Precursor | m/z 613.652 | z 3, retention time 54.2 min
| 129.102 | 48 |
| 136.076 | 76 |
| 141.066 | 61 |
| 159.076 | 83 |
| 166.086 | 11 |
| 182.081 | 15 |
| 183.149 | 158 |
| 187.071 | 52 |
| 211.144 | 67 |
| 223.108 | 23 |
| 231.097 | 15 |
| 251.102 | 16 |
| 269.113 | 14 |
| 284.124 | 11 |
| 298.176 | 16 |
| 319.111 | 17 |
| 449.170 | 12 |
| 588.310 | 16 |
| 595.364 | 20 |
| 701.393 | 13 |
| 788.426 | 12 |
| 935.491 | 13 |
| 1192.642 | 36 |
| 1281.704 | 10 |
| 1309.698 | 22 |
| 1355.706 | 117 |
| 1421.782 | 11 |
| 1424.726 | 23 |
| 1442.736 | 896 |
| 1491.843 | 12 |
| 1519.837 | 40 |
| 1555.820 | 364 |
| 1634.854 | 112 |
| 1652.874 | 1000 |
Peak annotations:
- 588.310: y5
- 701.393: y6
- 788.426: y7
- 935.491: y8
- 1192.642: y10
- 1355.706: y11
- 1442.736: y12
- 1555.820: y13
- 1652.874: y14
- 187.071: b2
- 284.124: b3
- 1424.726: y12-H2O
- 1634.854: y14-H2O
- 159.076: a2
- 183.149: int PL-CO
- 211.144: int PL
- 223.108: int SY-CO
- 251.102: int SY
- 298.176: int PLS
- 136.076: Y immonium
Candidates, best first:
1) GEPLSYTRFSLARQVD	near certain
Molecular formula: C81H127N23O26
Intensity explained: 91%
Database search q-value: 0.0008
Protein: Transferrin receptor protein 1 (TFRC, P02786)
Stretches of unproven order: G1-E2, T7-R8, A12-D16

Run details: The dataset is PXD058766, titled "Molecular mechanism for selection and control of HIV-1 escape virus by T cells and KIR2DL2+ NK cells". Species in the dataset: Homo sapiens and Human immunodeficiency virus 1. Experimental condition: strain: CD4.221-C*12:02; material: B lymphoblastoid cells; treatment: HIV-1 NL4-3 PolV472A infection; genotype: virus Pol V472A mutant; time: 3 days post infection; extract: HLA class I peptides (W6/32 immunoprecipitation); fraction: odd fraction pool. Enzyme: none (no digestion step). The mass spectrometer used for acquisition was Q Exactive HF.